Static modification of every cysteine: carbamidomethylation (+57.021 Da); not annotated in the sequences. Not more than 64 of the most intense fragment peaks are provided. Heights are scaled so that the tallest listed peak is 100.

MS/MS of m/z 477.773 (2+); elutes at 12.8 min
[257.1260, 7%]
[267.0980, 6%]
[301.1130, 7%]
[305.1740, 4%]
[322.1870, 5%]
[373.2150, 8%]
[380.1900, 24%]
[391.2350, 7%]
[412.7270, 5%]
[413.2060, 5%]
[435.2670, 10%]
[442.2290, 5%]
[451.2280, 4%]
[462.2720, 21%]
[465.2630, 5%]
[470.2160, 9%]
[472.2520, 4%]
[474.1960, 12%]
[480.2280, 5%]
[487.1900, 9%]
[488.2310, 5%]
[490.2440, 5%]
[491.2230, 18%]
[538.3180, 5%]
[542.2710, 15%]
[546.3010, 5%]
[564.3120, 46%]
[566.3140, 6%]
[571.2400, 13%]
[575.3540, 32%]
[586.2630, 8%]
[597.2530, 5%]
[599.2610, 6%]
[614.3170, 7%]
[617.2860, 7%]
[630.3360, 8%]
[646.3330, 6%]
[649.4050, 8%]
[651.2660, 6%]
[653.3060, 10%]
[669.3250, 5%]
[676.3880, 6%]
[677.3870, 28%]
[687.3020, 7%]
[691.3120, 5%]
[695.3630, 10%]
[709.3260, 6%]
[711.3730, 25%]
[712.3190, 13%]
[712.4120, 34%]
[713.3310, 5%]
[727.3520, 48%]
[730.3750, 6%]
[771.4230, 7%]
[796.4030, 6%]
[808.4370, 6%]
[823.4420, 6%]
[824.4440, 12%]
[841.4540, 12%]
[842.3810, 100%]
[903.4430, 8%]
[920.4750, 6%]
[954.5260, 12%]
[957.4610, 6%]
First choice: IEHLALMK
Posterior probability: 99%
Modifications: none
Chemical formula: C43H75N11O11S
Bonds covered: 7 of 7
Measured neutral mass: 953.531 Da
Stretches of unproven order: none
What each peak is: 564.31 -> b(5), 712.41 -> y(6), 575.35 -> y(5), 677.39 -> b(6), 380.19 -> b(3), 462.27 -> y(4), 841.45 -> y(7), 435.27 -> int HLAL, 391.24 -> y(3), 808.44 -> b(7), 823.44 -> y(7)-H2O, 546.30 -> b(5)-H2O, 322.19 -> int HLA, 451.23 -> int EHLA

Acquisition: The protease used was trypsin. The data come from timsTOF Pro.